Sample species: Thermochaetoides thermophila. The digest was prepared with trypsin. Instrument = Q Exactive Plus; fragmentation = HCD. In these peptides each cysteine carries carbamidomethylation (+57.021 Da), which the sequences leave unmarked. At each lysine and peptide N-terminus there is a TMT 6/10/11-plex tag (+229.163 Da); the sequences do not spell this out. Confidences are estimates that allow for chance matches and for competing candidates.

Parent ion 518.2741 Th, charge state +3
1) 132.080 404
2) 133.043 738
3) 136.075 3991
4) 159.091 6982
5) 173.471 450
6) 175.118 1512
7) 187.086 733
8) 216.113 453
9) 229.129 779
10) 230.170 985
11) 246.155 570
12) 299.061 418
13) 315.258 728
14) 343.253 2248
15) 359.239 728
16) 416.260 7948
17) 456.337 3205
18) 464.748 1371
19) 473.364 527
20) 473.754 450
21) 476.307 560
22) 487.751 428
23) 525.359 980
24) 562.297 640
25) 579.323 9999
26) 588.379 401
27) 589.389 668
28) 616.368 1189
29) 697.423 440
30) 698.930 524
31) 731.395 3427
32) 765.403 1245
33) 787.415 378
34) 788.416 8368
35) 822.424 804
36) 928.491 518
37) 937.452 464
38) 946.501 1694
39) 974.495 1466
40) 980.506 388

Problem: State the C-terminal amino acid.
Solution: Arginine [R].

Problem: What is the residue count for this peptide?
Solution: 11 residues.

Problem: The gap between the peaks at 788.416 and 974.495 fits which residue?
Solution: The spacing of 186.079 matches tryptophan (W), whose residue mass is 186.079.

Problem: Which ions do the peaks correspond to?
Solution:
175.12 → y1
246.16 → y2
359.24 → y3
416.26 → y4
579.32 → y5
765.40 → y6
822.42 → y7
937.45 → y8
343.25 → b1
456.34 → b2
616.37 → b3
731.40 → b4
788.42 → b5
974.50 → b6
229.13 → y2-NH3
562.30 → y5-NH3
315.26 → a1
946.50 → a6
133.04 → Imm-C(cam)
136.08 → Imm-Y
159.09 → Imm-W
230.17 → whole tag

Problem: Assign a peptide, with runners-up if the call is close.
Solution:
  ILCDGWYGLAR: almost certain, 99%

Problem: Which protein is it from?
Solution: Delta(24(24(1)))-sterol reductase (CTHT_0066940, G0SGN2, Chaetomium thermophilum), residues 484 to 494.

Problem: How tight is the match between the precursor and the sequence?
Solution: The m/z calculates to 518.2763, so the error is -4.2 ppm.

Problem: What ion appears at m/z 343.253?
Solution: The ion b1 accounts for m/z 343.253: the first residue (I), charge 1+.